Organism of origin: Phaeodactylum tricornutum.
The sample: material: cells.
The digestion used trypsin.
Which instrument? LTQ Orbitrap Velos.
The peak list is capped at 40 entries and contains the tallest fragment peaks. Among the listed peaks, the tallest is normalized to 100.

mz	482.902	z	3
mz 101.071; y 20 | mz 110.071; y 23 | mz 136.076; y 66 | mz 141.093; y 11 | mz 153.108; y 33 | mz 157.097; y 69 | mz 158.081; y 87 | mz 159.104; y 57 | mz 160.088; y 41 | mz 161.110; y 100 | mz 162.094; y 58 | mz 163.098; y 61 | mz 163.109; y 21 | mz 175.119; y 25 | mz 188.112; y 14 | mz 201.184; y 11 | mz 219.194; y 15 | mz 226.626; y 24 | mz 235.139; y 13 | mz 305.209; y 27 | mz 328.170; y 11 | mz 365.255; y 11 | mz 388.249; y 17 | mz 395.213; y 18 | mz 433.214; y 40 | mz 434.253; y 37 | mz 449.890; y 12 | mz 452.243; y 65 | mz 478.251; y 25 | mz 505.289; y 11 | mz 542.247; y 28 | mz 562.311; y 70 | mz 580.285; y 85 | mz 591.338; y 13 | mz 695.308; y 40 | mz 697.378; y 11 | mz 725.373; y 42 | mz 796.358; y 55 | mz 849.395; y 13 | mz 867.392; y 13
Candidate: (itraq8)-M(ox)QATDFGNSR - 99%
Modified residues: an iTRAQ 8-plex tag on the N-terminus and oxidation on M1
Theoretical neutral mass: 1445.6876 Da
Cleavages seen: 7 of 9
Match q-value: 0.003
From protein: Aspartate/glutamate/uridylate kinase domain-containing protein (PTTT1_LOCUS31643, A0A8J9SZJ0)
Residues: 5-14
Species: Phaeodactylum tricornutum
Observed mass: 1445.684 Da
Ions assigned: 580.285: y5+ | 452.243: b1+ | 796.358: y7+ | 695.308: y6+ | 433.214: y4+ | 305.209: tag ion | 175.119: y1+ | 101.071: Imm-Q | 849.395: b5-H2O+ | 867.392: y8+